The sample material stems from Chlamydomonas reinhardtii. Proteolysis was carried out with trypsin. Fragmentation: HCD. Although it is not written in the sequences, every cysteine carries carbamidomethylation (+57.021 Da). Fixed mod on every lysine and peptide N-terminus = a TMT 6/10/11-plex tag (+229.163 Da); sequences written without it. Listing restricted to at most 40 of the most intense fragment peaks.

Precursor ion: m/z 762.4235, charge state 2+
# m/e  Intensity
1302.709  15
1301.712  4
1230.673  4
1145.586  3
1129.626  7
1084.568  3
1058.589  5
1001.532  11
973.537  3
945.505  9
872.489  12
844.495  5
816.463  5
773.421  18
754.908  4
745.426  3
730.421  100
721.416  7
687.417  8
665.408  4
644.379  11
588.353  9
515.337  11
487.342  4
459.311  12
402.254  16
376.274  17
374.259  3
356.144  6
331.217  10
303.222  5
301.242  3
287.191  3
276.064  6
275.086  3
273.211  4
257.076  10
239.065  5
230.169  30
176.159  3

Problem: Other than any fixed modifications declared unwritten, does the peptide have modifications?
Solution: Yes. Modification(s): oxidation on M8.

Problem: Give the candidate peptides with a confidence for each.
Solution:
- TAIEEVEM[Oxidation]K | almost certain

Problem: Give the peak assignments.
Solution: 230.169 = intact tag, 303.222 = a1, 331.217 = b1, 374.259 = a2, 376.274 = y1, 402.254 = b2, 459.311 = y2-CH4SO, 487.342 = a3, 515.337 = b3, 588.353 = y3-CH4SO, 644.379 = b4, 687.417 = y4-CH4SO, 730.421 = precursor-CH4SO++, 745.426 = a5, 773.421 = b5, 816.463 = y5-CH4SO, 844.495 = a6, 872.489 = b6, 945.505 = y6-CH4SO, 973.537 = a7, 1001.532 = b7, 1058.589 = y7-CH4SO, 1084.568 = b8-CH4SO, 1129.626 = y8-CH4SO

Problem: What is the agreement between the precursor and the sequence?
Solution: Against the calculated m/z of 762.4232, the error is +0.4 ppm.

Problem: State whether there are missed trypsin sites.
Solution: Missed sites: 0.

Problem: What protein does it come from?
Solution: Cytoplasmic dynein 2 heavy chain 1 (DHC1B, Q9SMH5), residues 2976 to 2984; the same sequence is also encoded elsewhere (other genes: 1).